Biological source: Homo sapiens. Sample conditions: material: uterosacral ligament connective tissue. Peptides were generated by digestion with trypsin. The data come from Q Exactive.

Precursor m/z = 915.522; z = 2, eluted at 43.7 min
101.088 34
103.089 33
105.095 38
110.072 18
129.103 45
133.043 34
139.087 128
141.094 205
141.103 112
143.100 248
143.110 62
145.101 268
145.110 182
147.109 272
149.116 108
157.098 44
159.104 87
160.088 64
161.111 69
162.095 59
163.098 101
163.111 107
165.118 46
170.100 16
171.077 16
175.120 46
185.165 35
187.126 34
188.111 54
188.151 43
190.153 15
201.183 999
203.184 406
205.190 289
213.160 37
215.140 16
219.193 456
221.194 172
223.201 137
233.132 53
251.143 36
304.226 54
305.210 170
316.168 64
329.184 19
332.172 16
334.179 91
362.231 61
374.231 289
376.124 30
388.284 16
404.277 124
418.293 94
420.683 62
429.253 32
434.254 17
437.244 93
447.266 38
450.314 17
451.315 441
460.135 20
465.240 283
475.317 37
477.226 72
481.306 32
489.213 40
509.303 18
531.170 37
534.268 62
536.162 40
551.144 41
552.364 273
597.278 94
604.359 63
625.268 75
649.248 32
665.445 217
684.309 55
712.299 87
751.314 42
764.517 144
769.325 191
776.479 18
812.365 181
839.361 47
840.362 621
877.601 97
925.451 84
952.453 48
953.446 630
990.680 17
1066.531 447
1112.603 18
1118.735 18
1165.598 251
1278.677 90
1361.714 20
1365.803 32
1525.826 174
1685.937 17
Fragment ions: {"133.043": "imm C(cam)", "305.210": "whole tag", "376.124": "internal C(cam)SGA", "437.244": "a1", "451.315": "y1", "465.240": "b1", "552.364": "y2", "597.278": "a2", "625.268": "b2", "665.445": "y3", "684.309": "a3", "712.299": "b3", "751.314": "b4-18", "764.517": "y4", "769.325": "b4", "812.365": "a5", "840.362": "b5", "877.601": "y5", "925.451": "a6", "953.446": "b6", "990.680": "y6", "1066.531": "b7", "1118.735": "y8", "1165.598": "b8", "1278.677": "b9", "1361.714": "b10-18", "1365.803": "y10"}
Assignment: (itraq8)-C(cam)C(cam)SGAIIVLTK(itraq8)
Certainty: high
Other candidates: -
Monoisotopic mass: 1829.0364 Da | Share of listed intensity explained: 40% | Source protein: Pyruvate kinase PKM (PKM, P14618) | Residues: 423-433 | Order not shown by the fragments: none